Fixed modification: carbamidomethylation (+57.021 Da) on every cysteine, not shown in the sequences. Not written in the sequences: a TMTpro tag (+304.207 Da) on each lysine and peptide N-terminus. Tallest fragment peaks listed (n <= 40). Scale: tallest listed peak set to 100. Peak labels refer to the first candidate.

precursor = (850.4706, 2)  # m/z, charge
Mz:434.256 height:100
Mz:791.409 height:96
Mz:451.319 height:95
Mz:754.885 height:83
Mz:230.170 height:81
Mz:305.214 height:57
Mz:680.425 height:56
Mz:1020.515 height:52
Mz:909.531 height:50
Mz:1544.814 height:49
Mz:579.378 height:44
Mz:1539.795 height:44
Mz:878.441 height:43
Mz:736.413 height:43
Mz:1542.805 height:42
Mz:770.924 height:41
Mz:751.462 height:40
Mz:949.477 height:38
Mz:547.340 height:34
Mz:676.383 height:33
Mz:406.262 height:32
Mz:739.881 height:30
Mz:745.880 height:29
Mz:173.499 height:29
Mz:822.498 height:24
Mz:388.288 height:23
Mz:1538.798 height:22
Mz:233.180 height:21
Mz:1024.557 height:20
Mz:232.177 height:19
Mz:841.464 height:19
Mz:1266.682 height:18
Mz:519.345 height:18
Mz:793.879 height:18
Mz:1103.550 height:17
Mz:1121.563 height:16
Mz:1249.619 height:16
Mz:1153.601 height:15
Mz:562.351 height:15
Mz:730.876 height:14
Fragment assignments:
- 305.214: whole tag
- 406.262: a1
- 434.256: b1
- 451.319: y1
- 519.345: a2
- 547.340: b2
- 562.351: y2-NH3
- 579.378: y2
- 676.383: b3
- 680.425: y3
- 751.462: y4
- 791.409: b4
- 822.498: y5
- 841.464: precursor-H2O++
- 878.441: b5
- 909.531: y6
- 949.477: b6
- 1020.515: b7
- 1024.557: y7
- 1103.550: b8-H2O
- 1121.563: b8
- 1153.601: y8
- 1249.619: b9
- 1266.682: y9
Candidates, best first:
  ELEDSAATQK	high, 99%
Modifications: only the fixed ones
Precursor mass error: -1.1 ppm
Share of listed intensity explained: 62%
Backbone bonds with an ion: 9 of 9
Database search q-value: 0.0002
Source protein: Monoacylglycerol lipase ABHD6 (Abhd6, Q5XI64)
Residues: 190-199
Precursor neutral mass: 1698.927 Da

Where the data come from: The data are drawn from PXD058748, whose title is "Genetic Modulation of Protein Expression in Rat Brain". The sample was prepared from Rattus norvegicus. Recorded for this sample: material: whole brain. Digestion protease: trypsin. The instrument was Orbitrap Fusion, and the fragmentation method was HCD.